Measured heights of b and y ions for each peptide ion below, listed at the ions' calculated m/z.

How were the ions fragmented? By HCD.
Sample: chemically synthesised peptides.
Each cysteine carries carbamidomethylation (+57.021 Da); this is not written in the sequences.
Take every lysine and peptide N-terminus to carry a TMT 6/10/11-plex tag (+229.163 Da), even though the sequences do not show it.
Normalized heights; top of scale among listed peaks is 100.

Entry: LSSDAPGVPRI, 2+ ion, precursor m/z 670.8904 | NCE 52
    271.176,57% <y5^2>
    288.203,3% <y2>
    343.254,33% <b1>
    385.256,20% <y3>
    430.286,17% <b2>
    484.324,2% <y4>
    517.318,9% <b3>
    541.346,2% <y5>
    632.345,100% <b4>
    638.398,7% <y6>
    703.382,27% <b5>
    709.436,18% <y7>
    800.435,6% <b6>
    857.457,11% <b7>
    998.527,1% <y10>

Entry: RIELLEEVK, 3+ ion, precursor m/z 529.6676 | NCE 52
    193.639,34% <b1^2>
    250.181,5% <b2^2>
    314.703,100% <b3^2>
    371.245,15% <b4^2>
    376.276,64% <y1>
    386.271,24% <b1>
    427.787,10% <b5^2>
    475.344,22% <y2>
    492.308,9% <b6^2>
    499.355,4% <b2>
    556.829,2% <b7^2>
    604.387,9% <y3>
    628.398,26% <b3>
    733.429,5% <y4>
    741.482,9% <b4>
    854.566,3% <b5>
    983.609,4% <b6>
    1112.651,2% <b7>

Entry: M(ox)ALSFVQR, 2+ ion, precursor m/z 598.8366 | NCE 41
    175.119,100% <y1>
    303.178,14% <y2>
    377.206,9% <b1>
    402.246,9% <y3>
    448.243,7% <b2>
    549.314,16% <y4>
    561.327,7% <b3>
    636.346,20% <y5>
    648.359,17% <b4>
    749.430,25% <y6>
    795.427,10% <b5>
    820.468,73% <y7>
    894.496,2% <b6>

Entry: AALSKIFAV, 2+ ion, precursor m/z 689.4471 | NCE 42
    118.086,2% <y1>
    189.123,4% <y2>
    301.207,74% <b1>
    336.192,1% <y3>
    372.244,93% <b2>
    465.313,100% <b5^2>
    485.328,56% <b3>
    521.855,62% <b6^2>
    572.361,35% <b4>
    595.389,51% <b7^2>
    630.908,17% <b8^2>
    806.534,7% <y5>
    893.566,12% <y6>
    929.618,2% <b5>
    1006.650,8% <y7>
    1077.687,10% <y8>

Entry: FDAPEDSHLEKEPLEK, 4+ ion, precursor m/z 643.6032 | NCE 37
    358.231,7% <y4^2>
    376.276,31% <y1>
    377.239,8% <b1>
    492.266,65% <b2>
    505.318,33% <y2>
    527.652,16% <y9^3>
    556.663,12% <y10^3>
    563.303,74% <b3>
    564.762,25% <b8^2>
    576.638,15% <b11^3>
    595.005,2% <y11^3>
    601.381,39% <y6^2>
    618.402,15% <y3>
    619.653,20% <b12^3>
    621.304,8% <b9^2>
    652.003,3% <b13^3>
    660.355,3% <b4>
    665.903,78% <y7^2>
    670.370,7% <y13^3>
    685.825,11% <b10^2>
    689.698,2% <b14^3>
    694.049,4% <y14^3>
    715.455,85% <y4>
    722.445,100% <y8^2>
    732.391,1% <y15^3>
    732.712,3% <b15^3>
    789.398,16% <b5>
    790.974,13% <y9^2>
    834.490,7% <y10^2>
    844.498,12% <y5>
    864.454,2% <b11^2>
    892.004,5% <y11^2>
    904.425,62% <b6>
    928.975,4% <b12^2>
    956.525,4% <y12^2>
    991.457,43% <b7>
    1005.051,5% <y13^2>
    1040.570,1% <y14^2>
    1098.565,1% <b15^2>
    1128.516,3% <b8>

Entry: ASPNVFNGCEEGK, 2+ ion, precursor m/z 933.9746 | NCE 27
    301.207,46% <b1>
    376.276,16% <y1>
    388.239,100% <b2>
    433.297,57% <y2>
    562.340,24% <y3>
    599.335,16% <b4>
    691.382,13% <y4>
    698.403,38% <b5>
    740.359,23% <y11^2>
    783.875,25% <y12^2>
    845.472,28% <b6>
    851.413,7% <y5>
    908.435,36% <y6>
    959.515,17% <b7>
    1016.536,6% <b8>
    1022.477,27% <y7>
    1169.546,39% <y8>
    1268.614,6% <y9>
    1305.609,7% <b10>
    1382.657,5% <y10>
    1434.652,12% <b11>
    1479.710,36% <y11>
    1491.674,4% <b12>
    1566.742,16% <y12>